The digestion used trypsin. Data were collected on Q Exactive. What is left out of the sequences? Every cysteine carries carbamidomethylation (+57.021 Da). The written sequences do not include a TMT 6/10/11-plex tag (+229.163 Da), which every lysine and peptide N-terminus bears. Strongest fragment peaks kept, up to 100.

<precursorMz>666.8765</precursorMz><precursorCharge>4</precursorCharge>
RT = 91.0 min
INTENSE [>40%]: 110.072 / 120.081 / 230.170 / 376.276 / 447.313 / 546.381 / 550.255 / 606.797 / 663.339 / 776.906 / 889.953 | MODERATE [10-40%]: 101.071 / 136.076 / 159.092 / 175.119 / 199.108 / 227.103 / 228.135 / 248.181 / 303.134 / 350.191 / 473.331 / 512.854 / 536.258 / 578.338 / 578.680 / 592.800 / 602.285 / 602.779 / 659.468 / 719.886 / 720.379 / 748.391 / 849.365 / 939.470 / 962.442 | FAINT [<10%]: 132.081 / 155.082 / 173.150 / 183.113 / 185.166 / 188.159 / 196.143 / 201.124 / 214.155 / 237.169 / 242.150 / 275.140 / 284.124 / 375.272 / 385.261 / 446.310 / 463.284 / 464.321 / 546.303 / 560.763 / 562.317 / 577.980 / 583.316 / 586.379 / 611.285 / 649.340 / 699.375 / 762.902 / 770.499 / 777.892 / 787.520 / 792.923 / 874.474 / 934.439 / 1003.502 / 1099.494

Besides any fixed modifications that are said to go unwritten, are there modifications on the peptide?
No reportable modification.

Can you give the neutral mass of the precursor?
The expression (m/z − 1.00728) × 4 evaluates to 2663.477 Da.

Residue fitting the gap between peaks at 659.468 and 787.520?
Observed difference: 128.052. Matching residue: glutamine (Q). Residue mass: 128.059.

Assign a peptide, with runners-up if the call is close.
DAESCGLHLLLGGPEVQLVAK, probability 99%

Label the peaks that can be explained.
101.07: imm. Q; 110.07: imm. H; 155.08: internal GP; 199.11: internal PE-CO; 214.16: internal QL-CO; 227.10: internal PE; 228.14: internal VQ; 230.17: cleaved tag; 242.15: internal QL; 284.12: internal GPE; 376.28: y1; 447.31: y2; 546.38: y3; 550.26: b8^2; 606.80: b9^2; 659.47: y4; 663.34: b10^2; 719.89: b11^2; 748.39: b12^2; 770.50: y5-NH3; 776.91: b13^2; 787.52: y5; 849.37: b6; 889.95: b15^2; 939.47: b16^2; 962.44: b7; 1003.50: b17^2; 1099.49: b8

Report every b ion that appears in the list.
b6, b7, b8, b9, b10, b11, b12, b13, b15, b16 and b17.